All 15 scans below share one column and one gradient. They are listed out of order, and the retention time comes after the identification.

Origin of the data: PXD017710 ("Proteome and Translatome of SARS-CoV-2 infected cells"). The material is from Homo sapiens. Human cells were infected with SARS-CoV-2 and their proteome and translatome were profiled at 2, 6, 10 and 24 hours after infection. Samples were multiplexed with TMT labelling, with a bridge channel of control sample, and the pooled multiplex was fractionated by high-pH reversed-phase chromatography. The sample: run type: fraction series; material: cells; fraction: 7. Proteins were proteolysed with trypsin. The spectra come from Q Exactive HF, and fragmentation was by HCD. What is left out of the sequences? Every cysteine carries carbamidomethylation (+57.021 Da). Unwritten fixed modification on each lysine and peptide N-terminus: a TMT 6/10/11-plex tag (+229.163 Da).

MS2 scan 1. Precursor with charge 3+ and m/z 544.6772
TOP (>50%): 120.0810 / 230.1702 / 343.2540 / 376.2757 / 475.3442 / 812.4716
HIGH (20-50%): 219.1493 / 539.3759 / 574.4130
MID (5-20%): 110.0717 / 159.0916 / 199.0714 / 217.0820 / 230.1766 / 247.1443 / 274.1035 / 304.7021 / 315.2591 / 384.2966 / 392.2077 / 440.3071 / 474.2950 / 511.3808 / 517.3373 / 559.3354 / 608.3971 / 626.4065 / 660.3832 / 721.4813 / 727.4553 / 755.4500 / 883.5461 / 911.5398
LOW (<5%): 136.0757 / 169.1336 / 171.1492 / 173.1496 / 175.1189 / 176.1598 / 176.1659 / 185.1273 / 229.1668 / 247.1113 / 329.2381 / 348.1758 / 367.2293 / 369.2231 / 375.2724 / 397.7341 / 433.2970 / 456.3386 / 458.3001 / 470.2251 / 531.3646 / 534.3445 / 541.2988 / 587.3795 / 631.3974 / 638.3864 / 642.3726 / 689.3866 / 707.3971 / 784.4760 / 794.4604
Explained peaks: 376.28 is y1+ +K | 475.34 is y2+ +V | 574.41 is y3+ +V | 721.48 is y4+ +F | 343.25 is b1+ +L | 440.31 is b2+ +P | 539.38 is b3+ +V | 626.41 is b4+ +S | 755.45 is b5+ +E | 812.47 is b6+ +G | 911.54 is b7+ +V | 608.40 is b4-H2O+ | 794.46 is b6-H2O+ | 315.26 is a1+ | 511.38 is a3+ | 727.46 is a5+ | 784.48 is a6+ | 883.55 is a7+ | 199.07 is internal SE-H2O | 217.08 is internal SE | 219.15 is internal VF-CO | 247.14 is internal VF | 274.10 is internal SEG | 470.23 is internal PVSEG | 120.08 is imm. F | 230.17 is intact tag
Top candidate: LPVSEGVFVVK
Confidence: confident
Elution time: 110.1 minutes

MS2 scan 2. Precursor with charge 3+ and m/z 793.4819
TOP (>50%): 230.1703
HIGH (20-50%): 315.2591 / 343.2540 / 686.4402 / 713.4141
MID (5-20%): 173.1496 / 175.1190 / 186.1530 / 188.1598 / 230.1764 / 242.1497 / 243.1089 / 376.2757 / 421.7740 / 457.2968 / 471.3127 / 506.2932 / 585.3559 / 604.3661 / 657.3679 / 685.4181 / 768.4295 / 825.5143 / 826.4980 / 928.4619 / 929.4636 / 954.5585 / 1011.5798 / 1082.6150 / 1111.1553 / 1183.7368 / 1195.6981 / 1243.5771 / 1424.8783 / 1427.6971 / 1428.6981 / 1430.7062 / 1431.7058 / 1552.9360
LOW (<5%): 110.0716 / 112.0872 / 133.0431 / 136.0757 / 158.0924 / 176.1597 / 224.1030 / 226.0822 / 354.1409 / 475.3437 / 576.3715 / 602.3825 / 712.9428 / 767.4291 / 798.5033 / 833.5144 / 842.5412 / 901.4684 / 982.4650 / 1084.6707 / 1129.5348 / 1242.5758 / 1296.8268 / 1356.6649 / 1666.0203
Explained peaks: 376.28 is y1+ +K | 475.34 is y2+ +V | 686.44 is y4+ +PN | 842.54 is y5+ +R | 421.77 is y5++ | 1084.67 is y7+ +IE | 1183.74 is y8+ +V | 1296.83 is y9+ +I | 1424.88 is y11+ +GA | 712.94 is y11++ | 1552.94 is y12+ +Q | 1666.02 is y13+ +L | 833.51 is y13++ | 343.25 is b1+ +L | 471.31 is b2+ +Q | 585.36 is b3+ +N | 713.41 is b4+ +Q | 826.50 is b5+ +L | 954.56 is b6+ +Q | 1011.58 is b7+ +G | 1082.62 is b8+ +A | 1195.70 is b9+ +I | 825.51 is y5-NH3+ | 315.26 is a1+ | 685.42 is a4+ | 798.50 is a5+ | 242.15 is internal QL | 243.11 is internal QN | 112.09 is imm. R-NH3 | 230.17 is intact tag
Top candidate: LQNQLQGAIVIERPNVK
Confidence: confident
Elution time: 84.4 minutes

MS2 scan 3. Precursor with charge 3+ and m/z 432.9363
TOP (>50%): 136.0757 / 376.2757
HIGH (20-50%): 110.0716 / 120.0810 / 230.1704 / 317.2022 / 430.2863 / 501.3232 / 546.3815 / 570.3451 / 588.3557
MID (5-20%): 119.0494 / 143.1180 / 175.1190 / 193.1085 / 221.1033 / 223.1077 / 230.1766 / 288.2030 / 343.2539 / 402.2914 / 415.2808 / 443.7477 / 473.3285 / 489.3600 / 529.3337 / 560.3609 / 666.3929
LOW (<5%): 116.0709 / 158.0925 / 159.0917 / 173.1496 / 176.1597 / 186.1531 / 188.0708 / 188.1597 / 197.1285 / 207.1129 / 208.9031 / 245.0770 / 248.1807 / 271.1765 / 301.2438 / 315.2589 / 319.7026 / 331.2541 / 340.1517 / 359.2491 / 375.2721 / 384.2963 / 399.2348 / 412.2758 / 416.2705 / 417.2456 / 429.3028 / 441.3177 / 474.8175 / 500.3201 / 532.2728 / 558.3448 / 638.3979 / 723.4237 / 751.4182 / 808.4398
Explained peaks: 376.28 is y1+ +K | 489.36 is y2+ +L | 546.38 is y3+ +G | 317.20 is b1+ +S | 430.29 is b2+ +L | 501.32 is b3+ +A | 588.36 is b4+ +S | 751.42 is b5+ +Y | 808.44 is b6+ +G | 359.25 is y1-NH3+ | 412.28 is b2-H2O+ | 570.35 is b4-H2O+ | 402.29 is a2+ | 473.33 is a3+ | 560.36 is a4+ | 723.42 is a5+ | 136.08 is imm. Y | 230.17 is intact tag
Top candidate: SLASYGLK
Confidence: confident
Elution time: 66.0 minutes

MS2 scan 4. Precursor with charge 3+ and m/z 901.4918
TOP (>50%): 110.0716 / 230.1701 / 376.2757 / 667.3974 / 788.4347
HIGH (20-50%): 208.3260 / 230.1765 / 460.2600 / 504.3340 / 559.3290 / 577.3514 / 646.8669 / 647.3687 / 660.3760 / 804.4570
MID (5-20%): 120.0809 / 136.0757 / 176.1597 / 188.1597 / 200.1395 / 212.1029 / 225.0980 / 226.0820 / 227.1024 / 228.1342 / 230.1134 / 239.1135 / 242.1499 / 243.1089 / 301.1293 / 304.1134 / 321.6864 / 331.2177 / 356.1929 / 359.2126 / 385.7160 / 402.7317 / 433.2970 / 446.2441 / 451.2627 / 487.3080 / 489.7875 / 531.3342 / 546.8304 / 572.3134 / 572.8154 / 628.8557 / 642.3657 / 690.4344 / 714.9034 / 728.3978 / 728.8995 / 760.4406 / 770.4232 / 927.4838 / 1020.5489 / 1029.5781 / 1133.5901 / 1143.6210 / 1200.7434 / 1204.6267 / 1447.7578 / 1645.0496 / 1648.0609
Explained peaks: 376.28 is y1+ +K | 504.33 is y2+ +Q | 667.40 is y3+ +Y | 804.46 is y4+ +H | 402.73 is y4++ | 1133.59 is y7+ +NSQ | 1204.63 is y8+ +A | 359.21 is b1+ +E | 460.26 is b2+ +T | 559.33 is b3+ +V | 660.38 is b4+ +T | 788.43 is b5+ +Q | 1029.58 is b7+ +LQ | 1143.62 is b8+ +N | 487.31 is y2-NH3+ | 642.37 is b4-H2O+ | 770.42 is b5-H2O+ | 331.22 is a1+ | 531.33 is a3+ | 760.44 is a5+ | 200.14 is internal NI-CO | 212.10 is internal TQ-H2O | 228.13 is internal NI | 230.11 is internal TQ | 242.15 is internal QL | 243.11 is internal QN | 301.13 is internal HY | 356.19 is internal LQN | 110.07 is imm. H | 136.08 is imm. Y | 230.17 is intact tag
Top candidate: ETVTQLQNIIEANSQHYQK
Confidence: confident
Elution time: 99.5 minutes

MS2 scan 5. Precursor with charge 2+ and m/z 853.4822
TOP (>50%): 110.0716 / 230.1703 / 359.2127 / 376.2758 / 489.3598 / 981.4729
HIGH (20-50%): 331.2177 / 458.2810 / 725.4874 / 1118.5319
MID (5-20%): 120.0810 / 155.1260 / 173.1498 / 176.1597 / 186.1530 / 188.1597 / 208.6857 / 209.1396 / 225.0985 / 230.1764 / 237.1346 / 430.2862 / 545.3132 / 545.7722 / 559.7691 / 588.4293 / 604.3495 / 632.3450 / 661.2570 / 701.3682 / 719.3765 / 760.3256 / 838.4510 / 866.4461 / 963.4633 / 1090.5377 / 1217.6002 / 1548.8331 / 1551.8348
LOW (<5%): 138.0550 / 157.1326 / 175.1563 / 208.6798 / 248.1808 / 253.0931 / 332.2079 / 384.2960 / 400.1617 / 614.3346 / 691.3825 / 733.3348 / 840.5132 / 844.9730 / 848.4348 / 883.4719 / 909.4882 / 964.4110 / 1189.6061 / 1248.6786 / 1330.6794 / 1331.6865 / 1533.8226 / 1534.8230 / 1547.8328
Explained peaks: 376.28 is y1+ +K | 489.36 is y2+ +I | 588.43 is y3+ +V | 725.49 is y4+ +H | 840.51 is y5+ +D | 1248.68 is y9+ | 359.21 is b1+ +E | 458.28 is b2+ +V | 545.31 is b3+ +S | 632.35 is b4+ +S | 719.38 is b5+ +S | 866.45 is b6+ +F | 981.47 is b7+ +D | 1118.53 is b8+ +H | 559.77 is b8++ | 1217.60 is b9+ +V | 1330.68 is b10+ +I | 614.33 is b4-H2O+ | 701.37 is b5-H2O+ | 848.43 is b6-H2O+ | 963.46 is b7-H2O+ | 331.22 is a1+ | 430.29 is a2+ | 604.35 is a4+ | 691.38 is a5+ | 838.45 is a6+ | 1090.54 is a8+ | 1189.61 is a9+ | 844.97 is precursor-NH3++ | 209.14 is internal HV-CO | 225.10 is internal DH-CO | 237.13 is internal HV | 253.09 is internal DH | 400.16 is internal FDH | 110.07 is imm. H | 120.08 is imm. F | 230.17 is intact tag | 1331.69 is b10+ isotope
Top candidate: EVSSSFDHVIK
Confidence: confident
Elution time: 58.1 minutes

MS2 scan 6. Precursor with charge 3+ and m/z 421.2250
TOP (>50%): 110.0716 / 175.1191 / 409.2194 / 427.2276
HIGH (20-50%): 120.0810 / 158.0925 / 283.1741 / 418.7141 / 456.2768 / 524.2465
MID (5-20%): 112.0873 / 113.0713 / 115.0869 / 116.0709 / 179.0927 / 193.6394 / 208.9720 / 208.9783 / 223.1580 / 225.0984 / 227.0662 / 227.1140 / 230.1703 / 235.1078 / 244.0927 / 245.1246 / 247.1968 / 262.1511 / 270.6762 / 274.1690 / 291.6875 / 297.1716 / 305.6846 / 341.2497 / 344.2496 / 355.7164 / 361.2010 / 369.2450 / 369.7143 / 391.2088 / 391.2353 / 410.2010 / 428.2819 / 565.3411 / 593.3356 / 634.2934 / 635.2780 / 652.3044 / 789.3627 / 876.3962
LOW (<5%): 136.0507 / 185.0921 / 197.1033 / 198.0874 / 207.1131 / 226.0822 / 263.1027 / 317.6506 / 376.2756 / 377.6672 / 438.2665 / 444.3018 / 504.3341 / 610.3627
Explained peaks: 175.12 is y1+ +R | 262.15 is y2+ +S | 409.22 is y3+ +F | 524.25 is y4+ +D | 652.30 is y5+ +Q | 789.36 is y6+ +H | 876.40 is y7+ +S | 193.64 is b1++ +R | 610.36 is b3+ +SH | 305.68 is b3++ | 369.71 is b4++ +Q | 427.23 is b5++ +D | 158.09 is y1-NH3+ | 245.12 is y2-NH3+ | 391.21 is y3-H2O+ | 634.29 is y5-H2O+ | 635.28 is y5-NH3+ | 317.65 is y5-H2O++ | 456.28 is b2-NH3+ | 593.34 is b3-NH3+ | 297.17 is b3-NH3++ | 361.20 is b4-NH3++ | 418.71 is b5-NH3++ | 197.10 is internal SH-CO | 207.11 is internal FS-CO | 225.10 is internal SH | 235.11 is internal FS | 244.09 is internal QD | 263.10 is internal DF | 110.07 is imm. H | 112.09 is imm. R-NH3 | 120.08 is imm. F | 230.17 is intact tag
Top candidate: RSHQDFSR
Confidence: confident
Elution time: 7.8 minutes

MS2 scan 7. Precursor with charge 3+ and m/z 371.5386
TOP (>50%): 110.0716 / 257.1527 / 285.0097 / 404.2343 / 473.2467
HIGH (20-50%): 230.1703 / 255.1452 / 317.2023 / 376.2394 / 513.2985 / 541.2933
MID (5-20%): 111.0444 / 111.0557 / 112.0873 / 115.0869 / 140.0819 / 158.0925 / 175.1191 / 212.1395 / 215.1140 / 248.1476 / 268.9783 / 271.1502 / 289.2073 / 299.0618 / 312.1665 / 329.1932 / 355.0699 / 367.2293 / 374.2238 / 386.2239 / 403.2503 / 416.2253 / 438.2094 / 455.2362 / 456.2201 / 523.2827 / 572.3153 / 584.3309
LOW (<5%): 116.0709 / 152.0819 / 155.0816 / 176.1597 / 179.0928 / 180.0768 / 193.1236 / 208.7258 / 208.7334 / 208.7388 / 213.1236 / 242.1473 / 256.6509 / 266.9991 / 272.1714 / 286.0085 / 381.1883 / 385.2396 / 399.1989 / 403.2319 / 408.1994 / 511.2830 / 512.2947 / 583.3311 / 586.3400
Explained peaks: 175.12 is y1+ +R | 272.17 is y2+ +P | 329.19 is y3+ +G | 416.23 is y4+ +S | 473.25 is y5+ +G | 572.32 is y6+ +V | 317.20 is b1+ +S | 404.23 is b2+ +S | 541.29 is b3+ +H | 271.15 is b3++ | 158.09 is y1-NH3+ | 255.15 is y2-NH3+ | 312.17 is y3-NH3+ | 399.20 is y4-NH3+ | 455.24 is y5-H2O+ | 456.22 is y5-NH3+ | 386.22 is b2-H2O+ | 523.28 is b3-H2O+ | 289.21 is a1+ | 376.24 is a2+ | 513.30 is a3+ | 155.08 is internal GP | 381.19 is internal SHVG | 110.07 is imm. H | 112.09 is imm. R-NH3 | 230.17 is intact tag
Top candidate: SSHVGSGPR
Confidence: confident
Elution time: 8.0 minutes

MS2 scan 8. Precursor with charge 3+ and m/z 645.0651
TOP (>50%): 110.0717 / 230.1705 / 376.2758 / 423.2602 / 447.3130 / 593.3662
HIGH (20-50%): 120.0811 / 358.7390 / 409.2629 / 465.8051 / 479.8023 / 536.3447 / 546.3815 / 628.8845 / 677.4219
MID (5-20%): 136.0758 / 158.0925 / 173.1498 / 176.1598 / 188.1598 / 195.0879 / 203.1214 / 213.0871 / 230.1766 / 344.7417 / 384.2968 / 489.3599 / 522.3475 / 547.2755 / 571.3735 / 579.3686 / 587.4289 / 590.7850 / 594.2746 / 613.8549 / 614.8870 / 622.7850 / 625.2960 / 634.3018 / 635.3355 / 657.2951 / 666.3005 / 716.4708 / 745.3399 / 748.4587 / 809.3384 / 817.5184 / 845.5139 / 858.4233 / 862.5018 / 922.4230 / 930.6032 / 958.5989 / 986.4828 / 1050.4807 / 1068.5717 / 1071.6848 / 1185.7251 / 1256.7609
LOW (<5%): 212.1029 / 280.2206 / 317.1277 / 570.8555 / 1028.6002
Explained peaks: 376.28 is y1+ +K | 447.31 is y2+ +A | 546.38 is y3+ +V | 677.42 is y4+ +M | 748.46 is y5+ +A | 862.50 is y6+ +N | 587.43 is b1+ +K | 716.47 is b2+ +E | 358.74 is b2++ | 845.51 is b3+ +E | 423.26 is b3++ | 958.60 is b4+ +L | 479.80 is b4++ | 1071.68 is b5+ +L | 536.34 is b5++ | 1185.73 is b6+ +N | 593.37 is b6++ | 1256.76 is b7+ +A | 628.88 is b7++ | 817.52 is a3+ | 930.60 is a4+ | 317.13 is internal NAM | 230.17 is intact tag
Top candidate: KEELLNAMVAK
Confidence: confident
Elution time: 87.0 minutes

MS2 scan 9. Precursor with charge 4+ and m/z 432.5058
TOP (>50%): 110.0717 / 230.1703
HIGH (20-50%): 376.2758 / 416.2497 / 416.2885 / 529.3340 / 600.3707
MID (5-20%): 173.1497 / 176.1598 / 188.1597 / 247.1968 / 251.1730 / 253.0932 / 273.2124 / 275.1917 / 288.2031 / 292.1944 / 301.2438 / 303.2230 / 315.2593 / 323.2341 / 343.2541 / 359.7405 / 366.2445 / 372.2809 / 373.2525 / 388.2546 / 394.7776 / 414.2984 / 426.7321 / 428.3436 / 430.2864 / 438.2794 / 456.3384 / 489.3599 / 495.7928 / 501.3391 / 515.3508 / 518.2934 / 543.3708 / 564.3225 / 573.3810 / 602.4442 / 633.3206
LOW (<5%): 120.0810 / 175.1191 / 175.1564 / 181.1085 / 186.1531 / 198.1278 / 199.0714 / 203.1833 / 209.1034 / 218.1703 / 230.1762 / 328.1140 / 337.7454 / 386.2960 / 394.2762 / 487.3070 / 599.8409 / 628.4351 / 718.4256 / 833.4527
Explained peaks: 376.28 is y1+ +K | 323.23 is y3++ +IR | 438.28 is y5++ +TE | 495.79 is y6++ +D | 564.32 is y7++ +H | 599.84 is y8++ +A | 416.25 is b1+ +W | 529.33 is b2+ +I | 600.37 is b3+ +A | 426.73 is b5++ +HD | 515.35 is y2-NH3+ | 628.44 is y3-NH3+ | 388.25 is a1+ | 501.34 is a2+ | 181.11 is internal AH-CO | 209.10 is internal AH | 253.09 is internal HD | 110.07 is imm. H | 230.17 is intact tag
Top candidate: WIAHDTEIRK
Confidence: confident
Elution time: 42.9 minutes

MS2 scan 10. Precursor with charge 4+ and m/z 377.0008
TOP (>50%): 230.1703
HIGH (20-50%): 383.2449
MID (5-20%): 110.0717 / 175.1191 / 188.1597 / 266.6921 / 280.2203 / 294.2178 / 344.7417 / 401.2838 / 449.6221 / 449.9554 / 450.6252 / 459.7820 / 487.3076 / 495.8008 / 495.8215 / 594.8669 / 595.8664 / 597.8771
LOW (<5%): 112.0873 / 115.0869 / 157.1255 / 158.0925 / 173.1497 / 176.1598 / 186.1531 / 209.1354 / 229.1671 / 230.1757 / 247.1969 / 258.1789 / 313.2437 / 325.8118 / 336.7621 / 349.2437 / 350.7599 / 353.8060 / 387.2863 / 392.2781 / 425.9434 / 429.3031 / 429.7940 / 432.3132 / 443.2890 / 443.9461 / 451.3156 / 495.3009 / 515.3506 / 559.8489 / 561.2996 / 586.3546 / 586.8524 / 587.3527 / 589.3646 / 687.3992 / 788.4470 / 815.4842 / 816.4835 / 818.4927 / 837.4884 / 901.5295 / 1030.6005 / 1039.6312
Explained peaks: 266.69 is y2++ +RK | 459.78 is y6++ | 294.22 is b1++ +K | 350.76 is b2++ +L | 401.28 is b3++ +T | 429.79 is b4++ +G | 487.31 is b5++ +D | 515.35 is y2-NH3+ | 258.18 is y2-NH3++ | 687.40 is y4-NH3+ | 788.45 is y5-NH3+ | 901.53 is y6-NH3+ | 392.28 is b3-H2O++ | 112.09 is imm. R-NH3 | 230.17 is intact tag
Top candidate: KLTGDRK
Confidence: confident
Elution time: 15.9 minutes

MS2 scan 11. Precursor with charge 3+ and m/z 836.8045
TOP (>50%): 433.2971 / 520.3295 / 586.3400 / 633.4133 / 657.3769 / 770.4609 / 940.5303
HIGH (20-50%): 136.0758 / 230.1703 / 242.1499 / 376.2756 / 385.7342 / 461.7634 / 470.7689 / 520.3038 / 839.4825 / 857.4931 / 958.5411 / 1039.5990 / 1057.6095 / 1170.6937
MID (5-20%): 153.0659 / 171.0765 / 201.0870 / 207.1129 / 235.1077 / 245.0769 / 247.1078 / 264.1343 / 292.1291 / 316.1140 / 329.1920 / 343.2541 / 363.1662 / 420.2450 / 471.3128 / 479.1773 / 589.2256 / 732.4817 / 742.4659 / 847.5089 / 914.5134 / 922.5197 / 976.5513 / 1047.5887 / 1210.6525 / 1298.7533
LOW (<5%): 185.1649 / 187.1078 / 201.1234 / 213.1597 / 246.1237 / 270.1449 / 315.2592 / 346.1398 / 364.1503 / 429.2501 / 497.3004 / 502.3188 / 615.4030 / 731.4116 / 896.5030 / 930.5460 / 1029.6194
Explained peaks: 376.28 is y1+ +K | 433.30 is y2+ +G | 520.33 is y3+ +S | 633.41 is y4+ +L | 732.48 is y5+ +V | 847.51 is y6+ +D | 976.55 is y7+ +E | 1047.59 is y8+ +A | 1210.65 is y9+ +Y | 343.25 is b1+ +I | 471.31 is b2+ +Q | 586.34 is b3+ +D | 657.38 is b4+ +A | 770.46 is b5+ +L | 857.49 is b6+ +S | 958.54 is b7+ +T | 1057.61 is b8+ +V | 1170.69 is b9+ +L | 1298.75 is b10+ +Q | 502.32 is y3-H2O+ | 615.40 is y4-H2O+ | 839.48 is b6-H2O+ | 940.53 is b7-H2O+ | 1039.60 is b8-H2O+ | 315.26 is a1+ | 742.47 is a5+ | 930.55 is a7+ | 1029.62 is a8+ | 185.16 is internal VL-CO | 201.09 is internal AE | 201.12 is internal LS | 207.11 is internal YA-CO | 213.16 is internal VL | 235.11 is internal YA | 242.15 is internal LQ | 245.08 is internal ED | 264.13 is internal QY-CO | 292.13 is internal QY | 316.11 is internal AED | 346.14 is internal YAE-H2O | 363.17 is internal QYA | 364.15 is internal YAE | 479.18 is internal YAED | 136.08 is imm. Y | 230.17 is intact tag
Top candidate: IQDALSTVLQYAEDVLSGK
Confidence: confident
Elution time: 129.7 minutes

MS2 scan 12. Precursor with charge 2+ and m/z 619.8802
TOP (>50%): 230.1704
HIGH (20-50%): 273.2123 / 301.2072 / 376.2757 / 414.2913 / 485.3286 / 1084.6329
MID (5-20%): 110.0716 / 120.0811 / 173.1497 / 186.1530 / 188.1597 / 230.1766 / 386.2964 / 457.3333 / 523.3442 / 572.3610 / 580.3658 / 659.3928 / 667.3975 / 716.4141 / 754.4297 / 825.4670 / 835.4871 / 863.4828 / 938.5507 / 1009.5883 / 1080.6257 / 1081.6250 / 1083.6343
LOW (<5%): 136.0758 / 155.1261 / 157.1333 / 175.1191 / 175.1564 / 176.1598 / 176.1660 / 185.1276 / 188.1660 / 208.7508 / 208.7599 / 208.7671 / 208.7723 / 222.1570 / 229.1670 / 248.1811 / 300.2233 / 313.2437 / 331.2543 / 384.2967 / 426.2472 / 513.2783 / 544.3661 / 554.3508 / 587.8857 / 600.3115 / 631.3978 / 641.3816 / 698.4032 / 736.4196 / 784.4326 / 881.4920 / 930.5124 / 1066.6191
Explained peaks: 376.28 is y1+ +K | 523.34 is y2+ +F | 580.37 is y3+ +G | 667.40 is y4+ +S | 754.43 is y5+ +S | 825.47 is y6+ +A | 938.55 is y7+ +L | 301.21 is b1+ +A | 414.29 is b2+ +L | 485.33 is b3+ +A | 572.36 is b4+ +S | 659.39 is b5+ +S | 716.41 is b6+ +G | 863.48 is b7+ +F | 736.42 is y5-H2O+ | 554.35 is b4-H2O+ | 641.38 is b5-H2O+ | 698.40 is b6-H2O+ | 273.21 is a1+ | 386.30 is a2+ | 457.33 is a3+ | 544.37 is a4+ | 631.40 is a5+ | 835.49 is a7+ | 157.13 is internal LA-CO | 185.13 is internal LA | 120.08 is imm. F | 230.17 is intact tag
Top candidate: ALASSGFK
Confidence: confident
Elution time: 49.5 minutes

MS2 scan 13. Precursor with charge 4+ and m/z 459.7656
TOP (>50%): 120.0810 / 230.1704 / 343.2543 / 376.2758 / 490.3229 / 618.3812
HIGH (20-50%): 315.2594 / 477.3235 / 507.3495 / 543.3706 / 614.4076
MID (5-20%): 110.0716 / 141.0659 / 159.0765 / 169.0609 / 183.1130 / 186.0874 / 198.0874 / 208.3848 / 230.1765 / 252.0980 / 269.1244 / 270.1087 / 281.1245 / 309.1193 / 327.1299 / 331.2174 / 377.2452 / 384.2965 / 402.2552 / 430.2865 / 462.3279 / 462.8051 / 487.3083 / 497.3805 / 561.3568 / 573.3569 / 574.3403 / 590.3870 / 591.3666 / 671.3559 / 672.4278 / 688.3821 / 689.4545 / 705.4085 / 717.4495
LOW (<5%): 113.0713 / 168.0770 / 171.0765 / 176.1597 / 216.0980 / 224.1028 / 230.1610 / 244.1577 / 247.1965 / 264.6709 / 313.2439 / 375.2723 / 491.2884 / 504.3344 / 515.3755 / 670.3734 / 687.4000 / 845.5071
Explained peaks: 376.28 is y1+ +K | 477.32 is y2+ +T | 591.37 is y3+ +N | 705.41 is y4+ +N | 343.25 is b1+ +L | 490.32 is b2+ +F | 618.38 is b3+ +Q | 717.45 is b4+ +V | 845.51 is b5+ +Q | 230.16 is y2-H2O++ | 573.36 is y3-H2O+ | 574.34 is y3-NH3+ | 687.40 is y4-H2O+ | 688.38 is y4-NH3+ | 315.26 is a1+ | 462.33 is a2+ | 590.39 is a3+ | 689.45 is a4+ | 141.07 is internal GT-H2O | 159.08 is internal GT | 186.09 is internal QG | 198.09 is internal NT-H2O | 216.10 is internal NT | 120.08 is imm. F | 230.17 is intact tag
Top candidate: LFQVQGTGANNTK
Confidence: confident
Elution time: 65.7 minutes

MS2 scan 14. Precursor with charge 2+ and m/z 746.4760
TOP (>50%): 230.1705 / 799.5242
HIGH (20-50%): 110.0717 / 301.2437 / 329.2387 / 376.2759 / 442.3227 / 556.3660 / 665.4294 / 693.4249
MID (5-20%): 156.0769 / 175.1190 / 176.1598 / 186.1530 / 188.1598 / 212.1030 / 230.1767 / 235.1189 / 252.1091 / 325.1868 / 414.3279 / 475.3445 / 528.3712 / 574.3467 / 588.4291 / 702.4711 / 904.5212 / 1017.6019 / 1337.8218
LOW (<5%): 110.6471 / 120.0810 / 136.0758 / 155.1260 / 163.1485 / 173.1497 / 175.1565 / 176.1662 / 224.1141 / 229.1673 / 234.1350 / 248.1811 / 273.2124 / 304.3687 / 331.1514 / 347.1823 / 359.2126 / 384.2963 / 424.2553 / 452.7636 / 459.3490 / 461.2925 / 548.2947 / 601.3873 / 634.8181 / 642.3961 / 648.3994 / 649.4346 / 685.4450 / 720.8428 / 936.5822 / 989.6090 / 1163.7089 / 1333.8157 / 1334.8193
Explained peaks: 376.28 is y1+ +K | 475.34 is y2+ +V | 588.43 is y3+ +I | 702.47 is y4+ +N | 799.52 is y5+ +P | 936.58 is y6+ +H | 1163.71 is y8+ +LN | 329.24 is b1+ +V | 442.32 is b2+ +L | 556.37 is b3+ +N | 693.42 is b4+ +H | 904.52 is b6+ +PN | 452.76 is b6++ | 1017.60 is b7+ +I | 685.45 is y4-NH3+ | 301.24 is a1+ | 414.33 is a2+ | 528.37 is a3+ | 665.43 is a4+ | 989.61 is a7+ | 212.10 is internal PN | 224.11 is internal NH-CO | 235.12 is internal HP | 252.11 is internal NH | 325.19 is internal PNI | 424.26 is internal PNIV | 110.07 is imm. H | 230.17 is intact tag
Top candidate: VLNHPNIVK
Confidence: confident
Elution time: 46.7 minutes

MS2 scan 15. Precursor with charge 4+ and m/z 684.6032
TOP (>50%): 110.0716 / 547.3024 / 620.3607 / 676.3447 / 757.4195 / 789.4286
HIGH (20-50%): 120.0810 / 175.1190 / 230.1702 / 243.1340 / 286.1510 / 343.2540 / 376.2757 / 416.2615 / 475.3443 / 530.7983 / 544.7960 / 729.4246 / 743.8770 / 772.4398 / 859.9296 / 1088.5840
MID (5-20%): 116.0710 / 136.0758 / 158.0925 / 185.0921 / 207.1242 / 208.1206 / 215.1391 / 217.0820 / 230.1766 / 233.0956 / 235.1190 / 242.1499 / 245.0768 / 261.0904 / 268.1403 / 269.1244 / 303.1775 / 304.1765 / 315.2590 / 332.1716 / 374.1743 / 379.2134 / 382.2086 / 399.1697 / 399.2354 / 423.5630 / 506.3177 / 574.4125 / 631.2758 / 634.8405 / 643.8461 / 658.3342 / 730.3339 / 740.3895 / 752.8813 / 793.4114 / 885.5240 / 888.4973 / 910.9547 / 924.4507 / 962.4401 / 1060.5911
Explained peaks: 175.12 is y1+ +R | 303.18 is y2+ +Q | 416.26 is y3+ +L | 547.30 is y4+ +M | 676.34 is y5+ +E | 789.43 is y6+ +L | 888.50 is y7+ +V | 343.25 is b1+ +I | 506.32 is b2+ +Y | 620.36 is b3+ +N | 757.42 is b4+ +H | 379.21 is b4++ | 1088.58 is b7+ +PPH | 544.80 is b7++ | 643.85 is b9++ +PT | 752.88 is b11++ +MS | 859.93 is b13++ +VD | 924.45 is b14++ +E | 158.09 is y1-NH3+ | 286.15 is y2-NH3+ | 399.24 is y3-NH3+ | 658.33 is y5-H2O+ | 740.39 is b4-NH3+ | 634.84 is b9-H2O++ | 743.88 is b11-H2O++ | 793.41 is b12-H2O++ | 315.26 is a1+ | 729.42 is a4+ | 1060.59 is a7+ | 207.12 is internal HP-CO | 215.14 is internal LE-CO | 217.08 is internal DE-CO | 233.10 is internal TM | 235.12 is internal HP | 242.15 is internal LQ | 243.13 is internal LE | 245.08 is internal DE | 261.09 is internal EM | 332.17 is internal HPP | 374.17 is internal LEM | 631.28 is internal PTMSVD | 110.07 is imm. H | 136.08 is imm. Y | 230.17 is intact tag
Top candidate: IYNHPPHPTMSVDEVLEMLQR
Confidence: confident
Elution time: 118.7 minutes